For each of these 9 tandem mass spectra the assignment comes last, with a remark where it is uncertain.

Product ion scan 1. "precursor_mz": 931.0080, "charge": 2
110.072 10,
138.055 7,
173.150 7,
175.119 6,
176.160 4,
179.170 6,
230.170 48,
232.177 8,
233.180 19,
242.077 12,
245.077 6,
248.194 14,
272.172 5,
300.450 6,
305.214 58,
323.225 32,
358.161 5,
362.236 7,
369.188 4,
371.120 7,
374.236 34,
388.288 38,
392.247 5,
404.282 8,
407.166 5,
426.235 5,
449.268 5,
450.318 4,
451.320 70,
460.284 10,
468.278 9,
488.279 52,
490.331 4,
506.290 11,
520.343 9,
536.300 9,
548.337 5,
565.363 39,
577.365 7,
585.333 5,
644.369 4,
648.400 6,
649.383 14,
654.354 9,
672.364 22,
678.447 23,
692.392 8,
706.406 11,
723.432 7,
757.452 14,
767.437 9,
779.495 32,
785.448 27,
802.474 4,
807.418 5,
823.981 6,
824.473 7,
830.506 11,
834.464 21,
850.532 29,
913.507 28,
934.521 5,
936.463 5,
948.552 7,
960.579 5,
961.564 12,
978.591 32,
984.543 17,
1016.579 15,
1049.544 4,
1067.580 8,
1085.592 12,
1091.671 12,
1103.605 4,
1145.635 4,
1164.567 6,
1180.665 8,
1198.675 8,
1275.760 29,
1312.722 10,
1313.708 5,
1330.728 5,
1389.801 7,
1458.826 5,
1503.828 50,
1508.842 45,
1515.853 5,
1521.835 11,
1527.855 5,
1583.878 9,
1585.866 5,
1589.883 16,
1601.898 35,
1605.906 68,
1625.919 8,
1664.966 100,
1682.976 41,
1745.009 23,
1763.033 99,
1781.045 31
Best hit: (tmtpro)-S(ph)NPSIQATLNK(tmtpro) [high]
Species: Homo sapiens
Fragment ions: y1 (451.32) | cleaved tag (305.21) | b2-98 (488.28) | y2 (565.36) | y4 (779.50) | y6 (978.59) | y5 (850.53) | y9 (1275.76) | b6-98 (913.51) | b5-98 (785.45) | y3 (678.45) | b4-98 (672.36) | b7-98 (984.54) | y6-17 (961.56) | b8-98 (1085.59) | y7 (1091.67) | b10-98 (1312.72) | b9-98 (1198.68) | y10 (1389.80) | internal-PSIQ (426.24) | y6-18 (960.58) | y2-17 (548.34) | b3-98 (585.33)

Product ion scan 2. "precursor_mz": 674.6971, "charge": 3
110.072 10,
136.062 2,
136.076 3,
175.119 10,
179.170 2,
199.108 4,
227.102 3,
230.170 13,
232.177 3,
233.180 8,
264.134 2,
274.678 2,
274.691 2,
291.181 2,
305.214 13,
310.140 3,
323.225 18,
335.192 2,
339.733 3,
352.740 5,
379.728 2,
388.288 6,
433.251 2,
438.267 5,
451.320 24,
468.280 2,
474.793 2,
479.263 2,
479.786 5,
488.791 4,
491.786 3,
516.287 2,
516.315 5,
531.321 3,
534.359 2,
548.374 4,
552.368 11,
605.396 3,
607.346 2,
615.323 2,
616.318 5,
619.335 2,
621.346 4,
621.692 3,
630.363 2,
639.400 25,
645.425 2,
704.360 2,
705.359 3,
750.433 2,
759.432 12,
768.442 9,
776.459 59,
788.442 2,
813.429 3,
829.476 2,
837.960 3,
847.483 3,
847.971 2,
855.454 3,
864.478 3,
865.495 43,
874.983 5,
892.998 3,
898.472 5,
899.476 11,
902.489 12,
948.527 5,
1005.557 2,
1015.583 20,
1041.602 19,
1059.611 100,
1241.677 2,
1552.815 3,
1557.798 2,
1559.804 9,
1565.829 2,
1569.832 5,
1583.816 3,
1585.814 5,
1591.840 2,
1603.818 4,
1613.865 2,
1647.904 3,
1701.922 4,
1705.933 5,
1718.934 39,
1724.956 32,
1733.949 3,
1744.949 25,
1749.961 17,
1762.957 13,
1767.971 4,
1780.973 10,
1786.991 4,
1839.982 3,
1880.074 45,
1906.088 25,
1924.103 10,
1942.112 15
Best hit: (tmtpro)-SRLDVTT(ph)PESTK(tmtpro) [moderate]; alternatively (tmtpro)-SRLDVT(ph)TPESTK(tmtpro) [very low]
Too few site-determining ions to place the modification firmly.
Fragment ions (best match): b7-98 (1059.61) | b4 (776.46) | y5 (865.50) | y3 (639.40) | y1 (451.32) | cleaved tag (305.21) | b4-17 (759.43) | y2 (552.37) | y4 (768.44) | b6-18^2 (479.79) | y6-98 (948.53) | b5^2 (438.27) | b6^2 (488.79) | y5-18 (847.48) | b2-17 (531.32) | y4-18 (750.43) | y5^2 (433.25) | b4-18^2 (379.73) | b2^2 (274.68) | y2-18 (534.36)

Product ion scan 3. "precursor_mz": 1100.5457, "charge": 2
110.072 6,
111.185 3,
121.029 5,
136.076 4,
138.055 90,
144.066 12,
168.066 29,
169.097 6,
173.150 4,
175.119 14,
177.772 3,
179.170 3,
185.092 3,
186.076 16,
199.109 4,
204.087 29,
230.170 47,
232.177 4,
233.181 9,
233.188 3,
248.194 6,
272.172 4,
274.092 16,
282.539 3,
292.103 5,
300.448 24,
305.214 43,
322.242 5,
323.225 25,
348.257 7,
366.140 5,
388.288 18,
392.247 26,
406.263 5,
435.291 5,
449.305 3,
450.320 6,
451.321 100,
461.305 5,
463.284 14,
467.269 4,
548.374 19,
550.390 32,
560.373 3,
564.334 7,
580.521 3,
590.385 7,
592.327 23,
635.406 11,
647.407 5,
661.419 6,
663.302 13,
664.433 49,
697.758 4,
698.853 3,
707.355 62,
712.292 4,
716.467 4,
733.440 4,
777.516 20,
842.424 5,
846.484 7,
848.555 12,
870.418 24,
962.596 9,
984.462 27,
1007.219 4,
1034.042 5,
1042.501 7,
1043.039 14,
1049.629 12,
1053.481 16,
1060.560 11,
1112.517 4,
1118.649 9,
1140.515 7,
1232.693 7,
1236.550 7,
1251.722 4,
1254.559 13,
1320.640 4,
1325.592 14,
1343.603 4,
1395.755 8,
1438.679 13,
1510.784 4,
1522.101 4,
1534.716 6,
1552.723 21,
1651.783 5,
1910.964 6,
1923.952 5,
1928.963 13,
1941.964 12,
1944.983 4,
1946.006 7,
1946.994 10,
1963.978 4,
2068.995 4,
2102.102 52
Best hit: (tmtpro)-SAEDYNS(ph)SNALNVK(tmtpro) [very high]
Species: Homo sapiens
Fragment ions: y1 (451.32) | b4 (707.36) | y3 (664.43) | cleaved tag (305.21) | y2 (550.39) | b6 (984.46) | b1 (392.25) | b5 (870.42) | b3 (592.33) | b12-98 (1552.72) | y4 (777.52) | b7-98 (1053.48) | b2 (463.28) | b10-98 (1325.59) | b9-98 (1254.56) | b11-98 (1438.68) | y5 (848.56) | y7 (1049.63) | y6 (962.60) | y8-98 (1118.65) | y10-98 (1395.76) | y9-98 (1232.69) | a3 (564.33) | b8-98 (1140.52) | b13-98 (1651.78) | a2 (435.29) | a5 (842.42) | y3-17 (647.41) | y11-98 (1510.78) | imm. Y (136.08)

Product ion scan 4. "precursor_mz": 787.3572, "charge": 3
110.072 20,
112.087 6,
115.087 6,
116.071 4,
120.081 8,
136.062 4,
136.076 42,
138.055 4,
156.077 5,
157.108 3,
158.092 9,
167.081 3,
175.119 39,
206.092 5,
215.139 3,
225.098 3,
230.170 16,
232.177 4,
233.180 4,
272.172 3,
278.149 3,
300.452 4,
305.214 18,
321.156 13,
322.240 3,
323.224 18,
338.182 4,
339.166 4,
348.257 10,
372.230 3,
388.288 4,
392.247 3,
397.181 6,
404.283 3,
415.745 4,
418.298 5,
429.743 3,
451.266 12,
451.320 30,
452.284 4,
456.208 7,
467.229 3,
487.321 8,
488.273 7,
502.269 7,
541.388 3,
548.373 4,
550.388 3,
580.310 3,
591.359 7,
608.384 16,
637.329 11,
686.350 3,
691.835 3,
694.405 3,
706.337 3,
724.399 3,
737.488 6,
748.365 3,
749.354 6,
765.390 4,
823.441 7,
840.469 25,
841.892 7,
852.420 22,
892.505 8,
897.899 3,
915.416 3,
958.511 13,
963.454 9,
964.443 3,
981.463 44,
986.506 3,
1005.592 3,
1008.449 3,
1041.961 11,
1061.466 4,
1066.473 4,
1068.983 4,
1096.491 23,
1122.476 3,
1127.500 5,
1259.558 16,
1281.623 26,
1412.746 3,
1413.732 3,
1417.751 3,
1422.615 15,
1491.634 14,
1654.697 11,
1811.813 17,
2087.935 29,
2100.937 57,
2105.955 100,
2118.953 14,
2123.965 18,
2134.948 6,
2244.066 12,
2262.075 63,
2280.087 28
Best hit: (tmtpro)-FRYS(ph)YYDESQGEIYR [very high]
Species: Homo sapiens
Fragment ions: y8 (981.46) | imm. Y (136.08) | y1 (175.12) | b7-98 (1281.62) | b4-98 (840.47) | y9 (1096.49) | y7 (852.42) | cleaved tag (305.21) | b12-98 (1811.81) | b2 (608.38) | y10 (1259.56) | y11 (1422.62) | y2-17 (321.16) | y3 (451.27) | y13-98 (1654.70) | y5 (637.33) | y8-18 (963.45) | y1-17 (158.09) | imm. F (120.08) | b2-17 (591.36) | b11-98^2 (841.89) | b5-98^2 (502.27) | b9-98^2 (749.35) | imm. R-17 (112.09) | y2 (338.18) | y6 (765.39) | b1 (452.28) | y4 (580.31) | y1-18 (157.11) | y8-17 (964.44) | y6-17 (748.37)

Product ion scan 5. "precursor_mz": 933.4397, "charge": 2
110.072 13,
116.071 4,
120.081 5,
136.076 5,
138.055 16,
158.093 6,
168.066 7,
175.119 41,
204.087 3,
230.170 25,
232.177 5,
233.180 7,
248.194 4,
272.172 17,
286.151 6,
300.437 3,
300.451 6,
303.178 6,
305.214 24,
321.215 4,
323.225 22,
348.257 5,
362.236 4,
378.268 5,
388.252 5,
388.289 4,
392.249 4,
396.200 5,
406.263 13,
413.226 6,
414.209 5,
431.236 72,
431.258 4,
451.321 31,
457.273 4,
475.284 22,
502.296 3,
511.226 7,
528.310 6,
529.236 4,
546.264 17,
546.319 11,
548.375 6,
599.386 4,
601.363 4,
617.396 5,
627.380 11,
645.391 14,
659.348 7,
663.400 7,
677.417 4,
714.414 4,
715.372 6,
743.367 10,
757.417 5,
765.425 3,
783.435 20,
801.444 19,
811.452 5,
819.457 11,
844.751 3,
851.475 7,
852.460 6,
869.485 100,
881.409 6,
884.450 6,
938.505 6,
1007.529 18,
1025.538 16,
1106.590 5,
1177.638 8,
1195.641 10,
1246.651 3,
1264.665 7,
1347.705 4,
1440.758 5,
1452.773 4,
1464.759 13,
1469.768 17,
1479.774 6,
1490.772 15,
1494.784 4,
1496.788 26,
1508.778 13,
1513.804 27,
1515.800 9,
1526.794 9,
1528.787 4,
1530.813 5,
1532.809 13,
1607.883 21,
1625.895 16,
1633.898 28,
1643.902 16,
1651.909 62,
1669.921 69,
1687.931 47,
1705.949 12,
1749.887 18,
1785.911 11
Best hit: (tmtpro)-TS(ph)AVSS(ph)PLLDQQR [high]
Species: Homo sapiens
Fragment ions: y7 (869.49) | y3 (431.24) | y1 (175.12) | cleaved tag (305.21) | b2-98 (475.28) | y4 (546.26) | y9-98 (1025.54) | b4-98 (645.39) | b1 (406.26) | b3-98 (546.32) | y11-98 (1195.64) | b4 (743.37) | y7-18 (851.48) | y5 (659.35) | y1-17 (158.09) | y2 (303.18) | y3-18 (413.23) | a4 (715.37) | y8-98 (938.51) | y2-17 (286.15) | y7-17 (852.46) | p-98^2 (884.45) | y3-17 (414.21) | a1 (378.27) | y4-17 (529.24)

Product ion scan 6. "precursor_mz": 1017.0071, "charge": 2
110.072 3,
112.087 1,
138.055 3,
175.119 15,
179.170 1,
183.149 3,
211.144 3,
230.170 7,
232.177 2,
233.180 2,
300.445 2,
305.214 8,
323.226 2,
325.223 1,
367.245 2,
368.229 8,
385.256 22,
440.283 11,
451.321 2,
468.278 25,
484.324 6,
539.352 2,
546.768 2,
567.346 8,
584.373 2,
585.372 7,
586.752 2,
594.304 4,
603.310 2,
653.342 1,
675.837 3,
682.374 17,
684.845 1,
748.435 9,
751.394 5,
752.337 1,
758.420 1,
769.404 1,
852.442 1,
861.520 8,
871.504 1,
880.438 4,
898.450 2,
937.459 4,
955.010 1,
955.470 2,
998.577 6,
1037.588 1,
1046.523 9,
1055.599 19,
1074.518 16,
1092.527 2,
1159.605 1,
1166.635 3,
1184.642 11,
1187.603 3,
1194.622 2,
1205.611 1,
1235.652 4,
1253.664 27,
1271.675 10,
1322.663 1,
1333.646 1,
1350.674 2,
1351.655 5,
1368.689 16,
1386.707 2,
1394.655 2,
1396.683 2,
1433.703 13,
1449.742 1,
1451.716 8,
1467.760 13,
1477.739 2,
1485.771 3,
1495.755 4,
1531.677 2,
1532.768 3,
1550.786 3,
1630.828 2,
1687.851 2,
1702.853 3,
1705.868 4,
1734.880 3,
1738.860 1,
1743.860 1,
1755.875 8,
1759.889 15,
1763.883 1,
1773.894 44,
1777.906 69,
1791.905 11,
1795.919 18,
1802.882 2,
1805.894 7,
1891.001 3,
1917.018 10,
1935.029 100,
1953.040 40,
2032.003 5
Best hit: (tmtpro)-YVDS(ph)EGHLYTVPIR [very high]
Species: Homo sapiens
Fragment ions: y11-98 (1253.66) | b1 (468.28) | y3 (385.26) | y9 (1055.60) | b3 (682.37) | b7-98 (1074.52) | y12-98 (1368.69) | y1 (175.12) | y13-98 (1467.76) | y10 (1184.64) | a1 (440.28) | y6 (748.44) | y3-17 (368.23) | cleaved tag (305.21) | b2 (567.35) | b10-98 (1451.72) | y7 (861.52) | y5 (585.37) | y8 (998.58) | y4 (484.32) | b4-98 (751.39) | b5-98 (880.44) | b6-98 (937.46) | b8-98^2 (594.30) | imm. H (110.07) | y10-18 (1166.64) | b8-98 (1187.60) | b11-98 (1550.79) | b9-98^2 (675.84) | b9-98 (1350.67) | a2 (539.35) | y3-18 (367.25) | b10-18 (1531.68) | b7^2 (586.75) | y9-18 (1037.59) | imm. R-17 (112.09) | y12-98^2 (684.85)

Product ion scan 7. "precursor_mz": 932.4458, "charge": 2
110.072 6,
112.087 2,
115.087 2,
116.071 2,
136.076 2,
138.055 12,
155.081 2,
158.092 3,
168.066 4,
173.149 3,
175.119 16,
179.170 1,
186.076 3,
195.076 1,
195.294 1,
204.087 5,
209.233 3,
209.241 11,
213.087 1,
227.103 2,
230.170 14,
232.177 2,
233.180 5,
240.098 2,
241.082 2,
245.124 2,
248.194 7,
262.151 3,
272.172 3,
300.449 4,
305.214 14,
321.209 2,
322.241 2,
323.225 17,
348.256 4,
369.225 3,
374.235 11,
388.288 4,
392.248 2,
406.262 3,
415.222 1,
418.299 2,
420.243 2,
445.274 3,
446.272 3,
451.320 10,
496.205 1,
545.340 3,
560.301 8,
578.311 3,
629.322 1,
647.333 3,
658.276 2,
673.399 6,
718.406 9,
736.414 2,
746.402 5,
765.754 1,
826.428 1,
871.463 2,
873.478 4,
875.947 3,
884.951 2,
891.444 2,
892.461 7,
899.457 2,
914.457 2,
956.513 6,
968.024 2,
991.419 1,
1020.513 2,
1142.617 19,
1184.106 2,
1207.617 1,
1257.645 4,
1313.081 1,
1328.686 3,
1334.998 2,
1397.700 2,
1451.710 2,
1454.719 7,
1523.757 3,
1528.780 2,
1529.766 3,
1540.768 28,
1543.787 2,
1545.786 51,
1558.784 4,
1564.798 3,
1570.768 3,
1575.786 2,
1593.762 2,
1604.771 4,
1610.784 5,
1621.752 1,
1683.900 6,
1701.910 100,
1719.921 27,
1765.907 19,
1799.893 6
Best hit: (tmtpro)-SADS(ph)VM(ox)AEQVALSR [high]
Species: Homo sapiens
Fragment ions: y1 (175.12) | cleaved tag (305.21) | y10^2 (560.30) | y9-64 (956.51) | y6 (673.40) | b5-98 (746.40) | y8 (873.48) | b3 (578.31) | y4 (446.27) | y1-17 (158.09) | b4-98 (647.33) | y2 (262.15) | y5 (545.34) | b2-18 (445.27) | b1 (392.25) | imm. R-17 (112.09) | y2-17 (245.12) | y9 (1020.51) | b6 (991.42)

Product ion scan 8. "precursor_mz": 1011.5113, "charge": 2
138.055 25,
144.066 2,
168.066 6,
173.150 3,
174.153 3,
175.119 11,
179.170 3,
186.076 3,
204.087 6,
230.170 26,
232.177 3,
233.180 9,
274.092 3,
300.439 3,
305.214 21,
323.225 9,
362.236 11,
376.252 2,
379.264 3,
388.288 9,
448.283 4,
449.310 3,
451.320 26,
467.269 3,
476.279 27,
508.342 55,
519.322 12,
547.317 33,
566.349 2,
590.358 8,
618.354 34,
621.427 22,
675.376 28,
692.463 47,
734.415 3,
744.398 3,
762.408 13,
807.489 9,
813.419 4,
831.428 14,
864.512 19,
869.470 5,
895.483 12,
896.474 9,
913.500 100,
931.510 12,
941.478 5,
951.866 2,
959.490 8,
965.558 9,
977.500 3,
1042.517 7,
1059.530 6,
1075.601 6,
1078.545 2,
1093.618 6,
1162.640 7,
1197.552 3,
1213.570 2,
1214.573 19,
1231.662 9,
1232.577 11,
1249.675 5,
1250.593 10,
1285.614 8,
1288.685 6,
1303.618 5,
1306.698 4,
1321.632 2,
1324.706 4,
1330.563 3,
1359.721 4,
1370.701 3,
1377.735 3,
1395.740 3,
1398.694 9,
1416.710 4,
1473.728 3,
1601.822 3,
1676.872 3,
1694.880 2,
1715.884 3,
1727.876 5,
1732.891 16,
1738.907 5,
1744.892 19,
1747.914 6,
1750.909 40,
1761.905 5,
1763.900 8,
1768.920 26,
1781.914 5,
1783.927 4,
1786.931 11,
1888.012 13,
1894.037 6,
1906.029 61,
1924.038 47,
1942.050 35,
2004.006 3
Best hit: (tmtpro)-GNAAGSS(ph)QTGDALGK(tmtpro) [very high]
Species: Homo sapiens
Fragment ions: y2 (508.34) | y4 (692.46) | b4 (618.35) | b3 (547.32) | b5 (675.38) | b2 (476.28) | y1 (451.32) | y3 (621.43) | cleaved tag (305.21) | y6 (864.51) | b7-98 (831.43) | b6 (762.41) | a3 (519.32) | b1 (362.24) | b11-98 (1232.58) | y7 (965.56) | y5 (807.49) | b8-98 (959.49) | a4 (590.36) | y9-98 (1162.64) | y8-18 (1075.60) | y8 (1093.62) | b12-98 (1303.62) | y10-98 (1249.68) | a2 (448.28) | y11-98 (1306.70) | b13-98 (1416.71) | a6 (734.42) | y12-98 (1377.74) | b14-98 (1473.73) | b11 (1330.56) | b6-18 (744.40)

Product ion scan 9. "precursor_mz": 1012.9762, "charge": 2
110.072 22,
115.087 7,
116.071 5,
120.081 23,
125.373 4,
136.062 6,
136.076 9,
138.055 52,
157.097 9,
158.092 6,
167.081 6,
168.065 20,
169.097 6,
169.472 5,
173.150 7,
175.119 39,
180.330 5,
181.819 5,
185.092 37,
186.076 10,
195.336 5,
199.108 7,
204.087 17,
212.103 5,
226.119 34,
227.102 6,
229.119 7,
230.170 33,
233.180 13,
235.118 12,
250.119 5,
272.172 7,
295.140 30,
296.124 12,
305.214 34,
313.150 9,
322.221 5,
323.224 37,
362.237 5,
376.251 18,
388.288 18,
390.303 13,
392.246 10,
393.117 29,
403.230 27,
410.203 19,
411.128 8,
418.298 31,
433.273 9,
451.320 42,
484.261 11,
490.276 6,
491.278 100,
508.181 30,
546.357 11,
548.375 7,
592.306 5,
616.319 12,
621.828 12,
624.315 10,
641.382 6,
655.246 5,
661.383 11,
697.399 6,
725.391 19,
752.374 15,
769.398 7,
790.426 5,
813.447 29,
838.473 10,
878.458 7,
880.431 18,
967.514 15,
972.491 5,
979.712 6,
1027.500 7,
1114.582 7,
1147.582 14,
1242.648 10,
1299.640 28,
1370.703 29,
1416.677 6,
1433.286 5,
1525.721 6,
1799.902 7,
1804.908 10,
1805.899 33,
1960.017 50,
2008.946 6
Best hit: (tmtpro)-ADPHLEFQQFPQS(ph)P [very high]
Species: Homo sapiens
Fragment ions: b2 (491.28) | y2-98 (185.09) | cleaved tag (305.21) | y4 (508.18) | b9 (1370.70) | y3-18 (393.12) | imm. F (120.08) | imm. H (110.07) | b4 (725.39) | y4-98 (410.20) | b1 (376.25) | b6 (967.51) | internal-PHLEFQ (752.37) | b8^2 (621.83) | b5 (838.47) | b8 (1242.65) | internal-PHLEF (624.32) | y3-98 (313.15) | y3 (411.13) | b7 (1114.58) | a4 (697.40) | y5 (655.25) | y1 (116.07)

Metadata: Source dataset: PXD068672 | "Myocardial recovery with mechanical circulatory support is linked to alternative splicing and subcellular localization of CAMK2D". The sample comes from Homo sapiens. SP3 digestion with Lys-C/trypsin, serial TiO2 then Fe-NTA phosphopeptide enrichment, TMTpro labelling, high-pH reversed-phase fractionation into 12 fractions, nanoLC C18 on Q Exactive HF-X, MS2 by HCD. Digestion of the proteins employed trypsin. The peptides were measured on Q Exactive HF-X. The peak lists were processed by MaxQuant, which moves fragments of known charge to their 1+ m/z.